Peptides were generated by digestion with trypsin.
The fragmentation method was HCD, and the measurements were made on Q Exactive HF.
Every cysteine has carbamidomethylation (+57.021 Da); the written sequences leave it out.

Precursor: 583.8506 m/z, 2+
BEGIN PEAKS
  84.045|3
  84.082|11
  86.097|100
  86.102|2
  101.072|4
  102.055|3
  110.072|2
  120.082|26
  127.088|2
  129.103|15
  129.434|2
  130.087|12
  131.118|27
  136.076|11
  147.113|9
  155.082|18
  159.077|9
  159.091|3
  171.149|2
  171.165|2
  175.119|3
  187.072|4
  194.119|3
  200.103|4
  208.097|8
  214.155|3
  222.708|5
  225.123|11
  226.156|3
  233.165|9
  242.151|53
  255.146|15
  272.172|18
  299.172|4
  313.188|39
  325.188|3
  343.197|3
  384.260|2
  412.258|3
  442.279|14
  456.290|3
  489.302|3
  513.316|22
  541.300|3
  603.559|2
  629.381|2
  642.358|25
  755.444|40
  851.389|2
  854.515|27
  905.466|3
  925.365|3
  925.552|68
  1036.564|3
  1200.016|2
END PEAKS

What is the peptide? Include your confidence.
IQAVIEAGIPR
Certainty: 99%

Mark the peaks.
immonium E-H2O: 84.045
immonium L/I: 86.097
immonium Q: 101.072
immonium E: 102.055
y1: 175.119
internal-QA: 200.103
a2: 214.155
b2-NH3: 225.123
b2: 242.151
y2-NH3: 255.146
y2: 272.172
internal-QAV: 299.172
b3: 313.188
a4: 384.260
b4: 412.258
y4: 442.279
y5: 513.316
y6: 642.358
y7: 755.444
y8: 854.515
y9: 925.552

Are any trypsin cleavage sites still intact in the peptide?
None.